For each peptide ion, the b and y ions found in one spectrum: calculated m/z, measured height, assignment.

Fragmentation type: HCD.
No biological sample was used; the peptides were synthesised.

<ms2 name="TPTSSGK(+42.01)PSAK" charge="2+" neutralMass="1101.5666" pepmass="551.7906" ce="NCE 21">
<mz_values>147.113 199.108 218.150 300.155 387.187 402.235 452.740 474.219 501.267 629.362 701.346 716.394 803.426 904.473</mz_values>
<intensity_values>230 310 70 90 220 380 519 120 999 350 190 549 539 619</intensity_values>
<annotation>"y1" "b2" "y2" "b3" "b4" "y4" "y9 2+" "b5" "y10 2+" "y6" "b7" "y7" "y8" "y9"</annotation>
</ms2>

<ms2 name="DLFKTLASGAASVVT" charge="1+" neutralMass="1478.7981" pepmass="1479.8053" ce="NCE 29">
<mz_values>229.118 376.187 504.282 605.329 718.413 789.451 876.483 933.504 976.531 1004.541 1075.578 1104.626 1162.610 1261.679 1360.747</mz_values>
<intensity_values>110 120 100 280 380 639 320 160 140 480 599 120 450 679 999</intensity_values>
<annotation>"b2" "b3" "b4" "b5" "b6" "b7" "b8" "b9" "y11" "b10" "b11" "y12" "b12" "b13" "b14"</annotation>
</ms2>

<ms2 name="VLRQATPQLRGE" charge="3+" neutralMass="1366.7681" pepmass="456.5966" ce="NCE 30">
<mz_values>213.160 249.163 284.682 335.206 350.193 361.183 369.261 383.732 474.267 497.319 568.357 578.315 602.326 634.857 669.404 699.378 800.426</mz_values>
<intensity_values>90 30 40 90 589 50 50 10 280 50 210 110 270 110 280 999 10</intensity_values>
<annotation>"b2" "b4 2+" "b5 2+" "b6 2+" "y6 2+" "y3" "b3" "b7 2+" "y4" "b4" "b5" "y10 2+" "y5" "y11 2+" "b6" "y6" "y7"</annotation>
</ms2>

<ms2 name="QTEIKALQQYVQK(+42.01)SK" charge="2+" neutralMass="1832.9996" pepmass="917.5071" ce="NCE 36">
<mz_values>147.113 230.114 234.145 359.156 404.250 472.240 532.309 582.325 631.377 671.372 794.441 922.499 1050.558 1163.642 1234.679 1362.774</mz_values>
<intensity_values>120 460 350 719 999 150 659 100 539 100 330 150 150 370 539 410</intensity_values>
<annotation>"y1" "b2" "y2" "b3" "y3" "b4" "y4" "y9 2+" "y5" "b6" "y6" "y7" "y8" "y9" "y10" "y11"</annotation>
</ms2>

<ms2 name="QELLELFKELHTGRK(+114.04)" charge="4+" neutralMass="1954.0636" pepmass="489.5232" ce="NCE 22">
<mz_values>258.108 261.156 288.167 356.696 361.540 410.563 413.238 448.258 460.922 474.278 477.759 491.272 528.967 541.807 565.646 565.808 566.661 575.326 609.676 615.341 671.883 712.385 736.404 792.946</mz_values>
<intensity_values>40 20 40 20 10 50 130 260 20 50 20 829 979 70 20 20 999 140 130 90 70 10 100 20</intensity_values>
<annotation>"b2" "y1" "y4 2+" "y5 2+" "y8 3+" "y9 3+" "y6 2+" "y10 3+" "b11 3+" "y3" "y7 2+" "y11 3+" "y12 3+" "y8 2+" "b14 3+" "b9 2+" "y13 3+" "y4" "y14 3+" "y9 2+" "y10 2+" "y5" "y11 2+" "y12 2+"</annotation>
</ms2>